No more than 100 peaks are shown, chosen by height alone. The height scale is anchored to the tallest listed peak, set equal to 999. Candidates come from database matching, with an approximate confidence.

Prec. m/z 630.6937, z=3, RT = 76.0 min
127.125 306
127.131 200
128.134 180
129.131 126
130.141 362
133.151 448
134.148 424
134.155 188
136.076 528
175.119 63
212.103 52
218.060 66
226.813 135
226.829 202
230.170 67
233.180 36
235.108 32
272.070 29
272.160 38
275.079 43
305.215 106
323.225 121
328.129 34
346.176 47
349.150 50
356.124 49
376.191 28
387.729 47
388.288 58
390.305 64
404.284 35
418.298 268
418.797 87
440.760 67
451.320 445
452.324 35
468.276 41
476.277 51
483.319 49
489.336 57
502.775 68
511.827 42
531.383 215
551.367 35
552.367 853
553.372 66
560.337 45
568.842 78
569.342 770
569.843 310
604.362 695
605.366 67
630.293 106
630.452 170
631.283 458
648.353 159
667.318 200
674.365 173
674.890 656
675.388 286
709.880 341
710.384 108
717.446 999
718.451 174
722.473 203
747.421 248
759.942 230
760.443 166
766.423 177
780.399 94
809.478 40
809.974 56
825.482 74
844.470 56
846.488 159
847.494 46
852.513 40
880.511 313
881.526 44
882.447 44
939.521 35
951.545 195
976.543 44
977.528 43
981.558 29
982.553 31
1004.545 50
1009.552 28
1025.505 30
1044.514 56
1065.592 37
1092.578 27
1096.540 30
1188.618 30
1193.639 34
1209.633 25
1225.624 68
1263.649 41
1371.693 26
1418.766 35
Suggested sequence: [TMTpro]-IADIYANCGITK[TMTpro]
Confidence: near certain
Mods: a TMTpro tag on the N-terminus and a TMTpro tag on K12; Precursor mass error: +0.8 ppm; Order not shown by the fragments: none
Explained peaks: 127.125 reporter, 127.131 reporter, 128.134 reporter, 129.131 reporter, 130.141 reporter, 133.151 reporter, 134.148 reporter, 134.155 reporter, 136.076 Y immonium, 218.060 int NC, 235.108 int YA, 272.160 int GIT, 275.079 int NCG, 305.215 whole tag, 349.150 int YAN, 390.305 a1, 418.298 b1, 451.320 y1, 452.324 y1 M+1, 489.336 b2, 552.367 y2, 553.372 y2 M+1, 604.362 b3, 605.366 b3 M+1, 717.446 b4, 718.451 b4 M+1, 722.473 y4, 825.482 y5, 852.513 a5, 880.511 b5, 939.521 y6, 951.545 b6, 1065.592 b7, 1225.624 b9

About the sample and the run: Protein digestion was performed with trypsin. Acquired on Orbitrap Fusion Lumos.